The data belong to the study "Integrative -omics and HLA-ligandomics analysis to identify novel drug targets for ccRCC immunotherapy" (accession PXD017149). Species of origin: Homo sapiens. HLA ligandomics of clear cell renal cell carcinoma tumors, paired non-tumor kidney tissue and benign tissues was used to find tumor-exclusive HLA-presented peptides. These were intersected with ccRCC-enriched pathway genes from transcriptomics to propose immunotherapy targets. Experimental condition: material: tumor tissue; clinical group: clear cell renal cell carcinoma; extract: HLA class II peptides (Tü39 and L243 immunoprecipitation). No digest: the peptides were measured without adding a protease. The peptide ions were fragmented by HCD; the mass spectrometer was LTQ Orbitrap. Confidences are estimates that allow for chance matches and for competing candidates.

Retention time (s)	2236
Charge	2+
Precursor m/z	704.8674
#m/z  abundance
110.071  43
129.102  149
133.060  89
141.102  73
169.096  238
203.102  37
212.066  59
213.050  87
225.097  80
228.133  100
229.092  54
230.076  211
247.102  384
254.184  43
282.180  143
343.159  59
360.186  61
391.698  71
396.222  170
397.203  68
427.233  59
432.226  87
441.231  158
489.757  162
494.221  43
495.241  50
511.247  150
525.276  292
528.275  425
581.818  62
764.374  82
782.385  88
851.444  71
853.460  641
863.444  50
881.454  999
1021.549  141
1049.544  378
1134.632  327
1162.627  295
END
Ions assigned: 133.060 = y1 | 247.102 = y2 | 360.186 = y3 | 528.275 = y5 | 225.097 = b2 | 495.241 = b4 | 782.385 = b7 | 391.698 = b7++ | 881.454 = b8 | 441.231 = b8++ | 489.757 = b9++ | 1049.544 = b10 | 525.276 = b10++ | 1162.627 = b11 | 581.818 = b11++ | 229.092 = y2-H2O | 230.076 = y2-NH3 | 343.159 = y3-NH3 | 511.247 = y5-NH3 | 764.374 = b7-H2O | 863.444 = b8-H2O | 432.226 = b8-H2O++ | 853.460 = a8 | 1021.549 = a10 | 1134.632 = a11 | 141.102 = int. PA-CO | 169.096 = int. PA | 228.133 = int. IN | 282.180 = int. PAI | 396.222 = int. PAIN | 110.071 = imm H
Interpretation: SHNRISSVPAINN
Conf.: 0.99
Mods: none | Formula: C58H97N21O20 | Calculated mass: 1407.7219 Da | Share of listed intensity explained: 91% | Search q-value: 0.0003 | Source protein: Prolargin (PRELP, P51888) | Protein positions: 299-311 | Species: Homo sapiens | Observed mass: 1407.720 Da | Stretches of unproven order: S1-H2, N3-R4, I5-S7